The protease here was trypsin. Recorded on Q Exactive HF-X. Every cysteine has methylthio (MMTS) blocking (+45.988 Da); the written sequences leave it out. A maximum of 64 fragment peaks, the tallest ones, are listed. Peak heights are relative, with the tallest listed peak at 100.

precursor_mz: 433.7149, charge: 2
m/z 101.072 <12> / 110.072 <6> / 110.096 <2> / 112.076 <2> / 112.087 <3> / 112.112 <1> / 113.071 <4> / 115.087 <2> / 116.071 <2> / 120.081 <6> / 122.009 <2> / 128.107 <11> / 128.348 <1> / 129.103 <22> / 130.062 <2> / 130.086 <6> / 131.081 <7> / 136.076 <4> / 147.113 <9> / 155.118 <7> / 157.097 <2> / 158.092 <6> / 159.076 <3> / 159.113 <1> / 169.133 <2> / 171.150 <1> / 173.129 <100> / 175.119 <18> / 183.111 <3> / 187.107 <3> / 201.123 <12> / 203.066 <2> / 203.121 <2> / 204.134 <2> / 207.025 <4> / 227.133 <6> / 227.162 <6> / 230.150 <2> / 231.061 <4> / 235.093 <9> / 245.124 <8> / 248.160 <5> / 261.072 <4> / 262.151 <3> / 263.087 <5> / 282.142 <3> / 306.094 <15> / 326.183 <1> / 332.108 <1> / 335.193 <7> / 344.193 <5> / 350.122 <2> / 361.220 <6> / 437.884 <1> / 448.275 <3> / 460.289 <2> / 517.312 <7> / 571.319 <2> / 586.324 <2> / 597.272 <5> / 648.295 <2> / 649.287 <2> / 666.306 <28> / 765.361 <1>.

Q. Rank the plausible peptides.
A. TVCGVVSR
Est. probability: 99%

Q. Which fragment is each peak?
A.
175.119 → y(1)
262.151 → y(2)
361.220 → y(3)
460.289 → y(4)
517.312 → y(5)
666.306 → y(6)
201.123 → b(2)
350.122 → b(3)
158.092 → y(1)-NH3
245.124 → y(2)-NH3
344.193 → y(3)-NH3
648.295 → y(6)-H2O
649.287 → y(6)-NH3
183.111 → b(2)-H2O
332.108 → b(3)-H2O
173.129 → a(2)
129.103 → internal GV-CO
157.097 → internal GV
159.113 → internal VS-CO
187.107 → internal VS
207.025 → internal CG
306.094 → internal VCG
112.087 → R-NH3 immonium

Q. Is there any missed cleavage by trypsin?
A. No site was missed.

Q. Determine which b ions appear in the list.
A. b2 and b3.

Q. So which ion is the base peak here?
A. m/z: 173.129 | Ion: a(2) | Description: the first 2 residues (TV), charge 1+, minus CO